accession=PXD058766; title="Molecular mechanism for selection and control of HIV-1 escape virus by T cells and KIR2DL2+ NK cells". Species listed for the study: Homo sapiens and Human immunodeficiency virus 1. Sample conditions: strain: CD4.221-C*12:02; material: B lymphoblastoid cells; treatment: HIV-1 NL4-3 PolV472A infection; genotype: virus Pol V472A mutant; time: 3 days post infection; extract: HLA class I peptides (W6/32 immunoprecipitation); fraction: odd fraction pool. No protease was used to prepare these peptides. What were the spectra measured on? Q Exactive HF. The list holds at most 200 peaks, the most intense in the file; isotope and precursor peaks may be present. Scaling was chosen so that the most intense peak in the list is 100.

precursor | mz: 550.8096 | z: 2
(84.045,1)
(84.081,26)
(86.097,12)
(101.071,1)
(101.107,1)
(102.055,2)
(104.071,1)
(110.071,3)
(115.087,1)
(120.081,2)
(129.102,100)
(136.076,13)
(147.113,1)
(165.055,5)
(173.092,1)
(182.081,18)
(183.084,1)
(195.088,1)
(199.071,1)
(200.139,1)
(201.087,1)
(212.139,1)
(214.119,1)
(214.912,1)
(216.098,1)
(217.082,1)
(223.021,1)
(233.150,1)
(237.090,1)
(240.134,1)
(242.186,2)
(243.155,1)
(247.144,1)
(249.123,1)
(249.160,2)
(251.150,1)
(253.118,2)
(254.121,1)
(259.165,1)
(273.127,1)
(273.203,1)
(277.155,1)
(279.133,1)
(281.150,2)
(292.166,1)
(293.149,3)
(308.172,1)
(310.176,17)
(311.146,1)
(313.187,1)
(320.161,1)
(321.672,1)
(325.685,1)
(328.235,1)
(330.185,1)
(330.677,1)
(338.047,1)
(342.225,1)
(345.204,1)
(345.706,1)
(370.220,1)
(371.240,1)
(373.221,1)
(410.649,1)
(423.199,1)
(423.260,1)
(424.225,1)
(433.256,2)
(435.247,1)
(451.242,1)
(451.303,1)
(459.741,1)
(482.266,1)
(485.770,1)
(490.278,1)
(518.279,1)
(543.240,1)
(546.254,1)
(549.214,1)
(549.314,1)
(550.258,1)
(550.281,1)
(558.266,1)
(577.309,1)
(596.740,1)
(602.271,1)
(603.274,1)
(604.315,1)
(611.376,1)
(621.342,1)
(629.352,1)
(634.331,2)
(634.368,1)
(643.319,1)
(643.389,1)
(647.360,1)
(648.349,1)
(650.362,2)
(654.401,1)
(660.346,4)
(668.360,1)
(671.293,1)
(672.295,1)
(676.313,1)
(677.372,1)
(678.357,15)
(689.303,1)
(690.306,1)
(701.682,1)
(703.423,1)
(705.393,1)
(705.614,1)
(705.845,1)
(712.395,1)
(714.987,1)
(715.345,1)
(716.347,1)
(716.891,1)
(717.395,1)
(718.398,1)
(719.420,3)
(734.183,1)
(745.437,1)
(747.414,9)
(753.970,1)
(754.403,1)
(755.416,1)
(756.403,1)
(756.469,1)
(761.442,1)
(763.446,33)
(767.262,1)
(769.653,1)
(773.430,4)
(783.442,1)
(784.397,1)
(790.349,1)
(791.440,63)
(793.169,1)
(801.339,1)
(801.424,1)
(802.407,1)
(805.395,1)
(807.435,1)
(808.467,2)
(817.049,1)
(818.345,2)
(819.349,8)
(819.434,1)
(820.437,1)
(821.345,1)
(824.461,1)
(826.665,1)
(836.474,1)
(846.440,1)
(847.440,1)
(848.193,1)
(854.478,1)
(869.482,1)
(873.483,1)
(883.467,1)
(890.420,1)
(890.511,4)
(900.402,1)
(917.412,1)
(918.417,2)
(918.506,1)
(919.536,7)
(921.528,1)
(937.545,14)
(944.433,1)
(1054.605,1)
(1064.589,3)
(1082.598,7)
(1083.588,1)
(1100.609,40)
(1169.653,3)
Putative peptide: YIRGSTIKY, 0.99
Mods: none
Calculated mass: 1099.6026 Da
Bonds covered: 8 of 8
Organism: Homo sapiens
Measured neutral mass: 1099.605 Da
Labelled peaks: 84.081 = immonium K-NH3, 86.097 = immonium L/I, 101.107 = immonium K, 136.076 = immonium Y, 182.081 = y1, 183.084 = y1 M+1, 249.160 = a2, 277.155 = b2, 292.166 = y2-H2O, 293.149 = y2-NH3, 310.176 = y2, 330.677 = b6-H2O 2+, 423.260 = y3, 433.256 = b3, 490.278 = b4, 549.314 = a5, 577.309 = b5, 650.362 = a6, 660.346 = b6-H2O, 668.360 = y6, 678.357 = b6, 763.446 = a7, 773.430 = b7-H2O, 791.440 = b7, 807.435 = y7-NH3, 824.461 = y7, 919.536 = b8, 937.545 = y8, 1100.609 = parent
Another precursor seems to contribute: KAKEFTNVY/2 at m/z 550.29, with 200.139 = b2, 281.150 = y2, 328.235 = b3, 705.393 = b6, 819.434 = b7, 918.506 = b8